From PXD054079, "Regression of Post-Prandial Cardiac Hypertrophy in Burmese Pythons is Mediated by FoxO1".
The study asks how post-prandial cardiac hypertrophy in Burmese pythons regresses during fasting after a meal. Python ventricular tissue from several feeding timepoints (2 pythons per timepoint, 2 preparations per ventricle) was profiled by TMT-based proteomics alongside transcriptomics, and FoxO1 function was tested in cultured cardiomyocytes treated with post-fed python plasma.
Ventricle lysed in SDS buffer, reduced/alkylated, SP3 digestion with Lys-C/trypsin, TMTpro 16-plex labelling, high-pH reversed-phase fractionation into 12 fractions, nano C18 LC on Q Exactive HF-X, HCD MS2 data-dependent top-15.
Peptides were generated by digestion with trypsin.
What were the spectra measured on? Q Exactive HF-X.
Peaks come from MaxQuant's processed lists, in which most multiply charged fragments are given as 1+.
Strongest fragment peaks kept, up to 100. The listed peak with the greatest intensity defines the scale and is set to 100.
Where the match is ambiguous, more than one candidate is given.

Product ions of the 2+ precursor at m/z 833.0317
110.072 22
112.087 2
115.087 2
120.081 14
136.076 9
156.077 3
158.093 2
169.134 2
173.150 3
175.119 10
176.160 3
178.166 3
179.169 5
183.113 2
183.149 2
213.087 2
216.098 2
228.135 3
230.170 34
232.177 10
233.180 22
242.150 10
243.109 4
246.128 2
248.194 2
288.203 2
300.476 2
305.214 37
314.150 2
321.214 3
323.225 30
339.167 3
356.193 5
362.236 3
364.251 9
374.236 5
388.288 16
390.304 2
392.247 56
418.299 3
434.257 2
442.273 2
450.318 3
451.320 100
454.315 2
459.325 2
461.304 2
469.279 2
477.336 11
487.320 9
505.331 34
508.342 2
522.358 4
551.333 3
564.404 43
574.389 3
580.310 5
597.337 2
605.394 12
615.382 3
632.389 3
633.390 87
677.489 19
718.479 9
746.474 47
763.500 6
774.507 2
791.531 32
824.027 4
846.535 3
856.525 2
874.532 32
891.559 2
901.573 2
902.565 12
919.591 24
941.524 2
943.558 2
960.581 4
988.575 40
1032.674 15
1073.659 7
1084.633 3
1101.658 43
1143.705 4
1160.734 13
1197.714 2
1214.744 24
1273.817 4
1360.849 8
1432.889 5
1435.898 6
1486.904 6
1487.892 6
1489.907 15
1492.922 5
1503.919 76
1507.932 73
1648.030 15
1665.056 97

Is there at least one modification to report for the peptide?
Yes, this peptide has a TMTpro tag on the N-terminus and a TMTpro tag on K9.

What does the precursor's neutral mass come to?
Applying (m/z − 1.00728) × 2 yields 1664.049 Da.

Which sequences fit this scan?
[+304.2071]-SIQIQNLLK[+304.2071]
Confidence: confident

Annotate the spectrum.
451.32 y1, 564.40 y2, 677.49 y3, 791.53 y4, 919.59 y5, 1032.67 y6, 1160.73 y7, 1273.82 y8, 392.25 b1, 505.33 b2, 633.39 b3, 746.47 b4, 874.53 b5, 988.58 b6, 1101.66 b7, 1214.74 b8, 774.51 y4-NH3, 902.57 y5-NH3, 1143.71 y7-NH3, 487.32 b2-H2O, 615.38 b3-H2O, 856.53 b5-H2O, 1084.63 b7-NH3, 1197.71 b8-NH3, 364.25 a1, 477.34 a2, 605.39 a3, 718.48 a4, 846.54 a5, 960.58 a6, 1073.66 a7, 824.03 precursor-H2O++, 1665.06 precursor, 228.14 int(NL), 242.15 int(IQ), 243.11 int(QN), 356.19 int(IQN), 469.28 int(IQNL), 305.21 cleaved tag

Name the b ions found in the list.
b1, b2, b3, b4, b5, b6, b7 and b8.

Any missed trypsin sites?
Count: 0.